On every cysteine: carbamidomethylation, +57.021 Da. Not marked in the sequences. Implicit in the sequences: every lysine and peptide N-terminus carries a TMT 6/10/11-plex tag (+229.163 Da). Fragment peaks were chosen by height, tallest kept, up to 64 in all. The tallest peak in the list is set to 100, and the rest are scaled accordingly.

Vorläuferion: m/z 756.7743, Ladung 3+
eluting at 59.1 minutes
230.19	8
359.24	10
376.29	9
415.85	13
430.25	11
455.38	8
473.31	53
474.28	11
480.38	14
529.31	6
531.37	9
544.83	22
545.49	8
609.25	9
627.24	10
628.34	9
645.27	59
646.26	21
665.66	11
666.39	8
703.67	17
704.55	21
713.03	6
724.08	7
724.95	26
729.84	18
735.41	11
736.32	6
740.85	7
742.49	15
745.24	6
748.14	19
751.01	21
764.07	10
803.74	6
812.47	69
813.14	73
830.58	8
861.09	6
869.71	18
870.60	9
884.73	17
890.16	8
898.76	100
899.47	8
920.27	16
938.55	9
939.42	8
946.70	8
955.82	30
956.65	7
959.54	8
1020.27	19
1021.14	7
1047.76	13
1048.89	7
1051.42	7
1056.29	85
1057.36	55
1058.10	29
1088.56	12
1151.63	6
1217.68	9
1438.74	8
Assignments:
b1+	359.24
y1+	376.29
y3++	415.85
b2+	430.25
y2-H2O+	455.38
y2+	473.31
y2+ 13C	474.28
y4++	480.38
b3+	531.37
y5++	544.83
y6++	609.25
b4-H2O+	627.24
b4+	645.27
b4+ 13C	646.26
y7++	666.39
b5+	742.49
prec-H2O+++	751.01
y9++	764.07
y10++ or y3-H2O+	812.47
y3+	830.58
y11++	869.71
b12++	898.76
y12++	920.27
b7+	938.55
y13++	955.82
y4+	959.54
b8+	1051.42
y5+	1088.56
y6+	1217.68
b11+	1438.74
Putative peptide: EATNPPVIQ[Deamidated]EEKPK (high)
Theoretical neutral mass: 2267.2981 Da
Matched intensity: 52%
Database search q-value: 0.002
Source protein: Protein disulfide-isomerase A3 (PDIA3, P30101)
Position in protein: 483-496
Protein's organism: Homo sapiens
Precursor neutral mass: 2267.301 Da
Residues the ladder does not order: P6-V7

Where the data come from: Species sampled: Homo sapiens. The proteins underwent trypsin digestion. How were the spectra acquired? On Orbitrap Fusion Lumos, using CID. Fragments were measured at unit resolution, so match them within 0.5 m/z.